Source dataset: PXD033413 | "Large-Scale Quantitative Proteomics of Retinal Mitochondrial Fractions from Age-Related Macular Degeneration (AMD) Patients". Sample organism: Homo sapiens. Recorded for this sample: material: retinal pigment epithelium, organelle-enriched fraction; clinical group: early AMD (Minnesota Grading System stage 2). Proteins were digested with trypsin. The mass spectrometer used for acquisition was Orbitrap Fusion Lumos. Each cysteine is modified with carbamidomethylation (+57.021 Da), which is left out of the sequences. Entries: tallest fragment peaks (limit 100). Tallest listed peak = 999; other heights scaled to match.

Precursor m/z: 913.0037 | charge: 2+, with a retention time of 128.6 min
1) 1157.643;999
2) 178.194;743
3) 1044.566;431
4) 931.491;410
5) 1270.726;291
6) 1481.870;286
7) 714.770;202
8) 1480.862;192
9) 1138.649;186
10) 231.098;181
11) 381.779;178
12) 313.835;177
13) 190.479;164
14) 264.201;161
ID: TENPLILIDEVDKIGR [good, 90%]
Chemical formula: C80H137N21O27; Precursor error: -3.5 ppm; Matched intensity: 61%; Bond coverage: 6 of 15; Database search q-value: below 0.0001; Protein match: Lon protease homolog, mitochondrial (LONP1, P36776); Protein positions: 582-597; Taxon: Homo sapiens; Neutral mass: 1823.993 Da; Stretches of unproven order: T1-E2, P4-L5, D9-R16
Assignments:
mz,ion
1157.643,y10
1044.566,y9
931.491,y8
1270.726,y11
1481.870,y13 M+1
1480.862,y13
231.098,b2